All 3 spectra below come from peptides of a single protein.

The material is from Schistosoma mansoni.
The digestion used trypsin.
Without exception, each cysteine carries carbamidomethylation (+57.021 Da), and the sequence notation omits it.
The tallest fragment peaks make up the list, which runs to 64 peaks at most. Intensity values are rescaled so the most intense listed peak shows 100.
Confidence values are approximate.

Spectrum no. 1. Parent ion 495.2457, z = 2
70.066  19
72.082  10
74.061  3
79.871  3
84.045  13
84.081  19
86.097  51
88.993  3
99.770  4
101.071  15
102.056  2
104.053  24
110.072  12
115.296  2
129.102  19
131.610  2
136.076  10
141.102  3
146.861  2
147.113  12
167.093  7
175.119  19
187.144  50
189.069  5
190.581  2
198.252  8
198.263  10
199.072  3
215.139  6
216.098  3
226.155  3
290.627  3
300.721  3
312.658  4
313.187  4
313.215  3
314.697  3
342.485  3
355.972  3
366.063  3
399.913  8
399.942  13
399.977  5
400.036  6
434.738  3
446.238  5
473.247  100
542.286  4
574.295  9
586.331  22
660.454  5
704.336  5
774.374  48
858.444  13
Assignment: MGSQIPNSR
Confidence: almost certain
What each peak is:
| m/z | ion |
|---|---|
| 473.247 | y4 |
| 86.097 | immonium L/I |
| 104.053 | immonium M |
| 586.331 | y5 |
| 70.066 | immonium P |
| 175.119 | y1 |
| 101.071 | immonium Q |
| 84.045 | immonium Q-NH3 |
| 858.444 | y8 |
| 189.069 | b2 |
| 216.098 | internal-SQ |

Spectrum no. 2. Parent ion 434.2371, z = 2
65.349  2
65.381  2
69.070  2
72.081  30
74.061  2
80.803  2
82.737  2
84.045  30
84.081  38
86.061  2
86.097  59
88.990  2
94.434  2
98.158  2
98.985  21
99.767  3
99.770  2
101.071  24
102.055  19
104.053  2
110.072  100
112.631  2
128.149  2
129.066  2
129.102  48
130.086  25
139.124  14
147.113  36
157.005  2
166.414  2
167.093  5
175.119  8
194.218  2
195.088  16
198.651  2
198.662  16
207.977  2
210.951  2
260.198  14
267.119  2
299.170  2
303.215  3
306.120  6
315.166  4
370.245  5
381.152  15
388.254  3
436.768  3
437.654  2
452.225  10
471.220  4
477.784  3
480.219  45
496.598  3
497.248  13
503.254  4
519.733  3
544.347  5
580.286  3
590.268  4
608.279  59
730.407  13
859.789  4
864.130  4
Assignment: HGEGVQIK
Confidence: almost certain
What each peak is:
| m/z | ion |
|---|---|
| 110.072 | immonium H |
| 608.279 | b6 |
| 86.097 | immonium L/I |
| 129.102 | y1-H2O |
| 480.219 | b5 |
| 84.081 | immonium K-NH3 |
| 147.113 | y1 |
| 84.045 | immonium E-H2O |
| 72.081 | immonium V |
| 130.086 | y1-NH3 |
| 101.071 | immonium Q |
| 102.055 | immonium E |
| 195.088 | b2 |
| 381.152 | b4 |
| 260.198 | y2 |
| 730.407 | y7 |
| 452.225 | a5 |
| 306.120 | b3-H2O |
| 544.347 | y5 |
| 370.245 | y3-H2O |
| 167.093 | a2 |
| 590.268 | b6-H2O |
| 580.286 | a6 |
| 388.254 | y3 |

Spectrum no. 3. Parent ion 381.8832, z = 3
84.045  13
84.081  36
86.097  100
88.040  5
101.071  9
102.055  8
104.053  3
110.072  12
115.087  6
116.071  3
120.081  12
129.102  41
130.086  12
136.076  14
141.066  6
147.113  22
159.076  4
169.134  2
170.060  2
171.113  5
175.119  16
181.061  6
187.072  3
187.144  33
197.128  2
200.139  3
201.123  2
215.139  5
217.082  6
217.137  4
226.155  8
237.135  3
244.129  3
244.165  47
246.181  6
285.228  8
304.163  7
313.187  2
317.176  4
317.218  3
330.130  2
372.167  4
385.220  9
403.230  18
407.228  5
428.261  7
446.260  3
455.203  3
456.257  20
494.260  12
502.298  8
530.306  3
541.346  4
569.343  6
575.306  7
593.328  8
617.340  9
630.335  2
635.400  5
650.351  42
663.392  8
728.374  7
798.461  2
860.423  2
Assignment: LRDAIEEAVK
Confidence: almost certain
What each peak is:
| m/z | ion |
|---|---|
| 86.097 | immonium L/I |
| 129.102 | y1-H2O |
| 84.081 | immonium K-NH3 |
| 147.113 | y1 |
| 456.257 | b4 |
| 84.045 | immonium E-H2O |
| 130.086 | y1-NH3 |
| 385.220 | b3 |
| 102.055 | immonium E |
| 575.306 | y5 |
| 428.261 | a4 |
| 246.181 | y2 |
| 569.343 | b5 |
| 88.040 | immonium D |
| 541.346 | a5 |
| 446.260 | y4 |
| 317.218 | y3 |
| 330.130 | internal-EEA |

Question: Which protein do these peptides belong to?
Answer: Putative junctophilin (G4VRF7).

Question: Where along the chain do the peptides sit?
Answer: HGEGVQIK (75-82), LRDAIEEAVK (418-427), MGSQIPNSR (834-842).

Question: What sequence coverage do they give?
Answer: They cover 27 of 1136 residues (2%).